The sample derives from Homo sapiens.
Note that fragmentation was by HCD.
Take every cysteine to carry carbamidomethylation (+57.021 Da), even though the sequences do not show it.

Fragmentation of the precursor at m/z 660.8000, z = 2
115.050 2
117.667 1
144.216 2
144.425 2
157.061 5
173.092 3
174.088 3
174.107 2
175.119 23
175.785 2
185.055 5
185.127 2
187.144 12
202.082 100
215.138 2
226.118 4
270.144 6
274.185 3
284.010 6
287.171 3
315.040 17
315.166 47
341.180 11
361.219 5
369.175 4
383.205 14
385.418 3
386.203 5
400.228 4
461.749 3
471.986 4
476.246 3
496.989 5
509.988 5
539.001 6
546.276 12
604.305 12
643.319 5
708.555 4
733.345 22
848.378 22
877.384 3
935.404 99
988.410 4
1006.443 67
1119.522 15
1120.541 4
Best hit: SNLASDEQDSVR 90%
Calculated monoisotopic mass: 1319.5953 Da
Precursor mass error: -7.5 ppm
Bonds covered: 10 of 11
Protein match: Serine/threonine-protein phosphatase 2A 65 kDa regulatory subunit A alpha isoform (PPP2R1A, P30153)
Species: Homo sapiens
Annotation: 202.082 is b2 | 935.404 is y8 | 1006.443 is y9 | 315.166 is b3 | 175.119 is y1 | 733.345 is y6 | 848.378 is y7 | 1119.522 is y10 | 604.305 is y5 | 361.219 is y3 | 185.055 is b2-17 | 386.203 is b4 | 369.175 is b4-17 | 476.246 is y4 | 287.171 is a3 | 274.185 is y2 | 174.088 is a2 | 185.127 is int. LA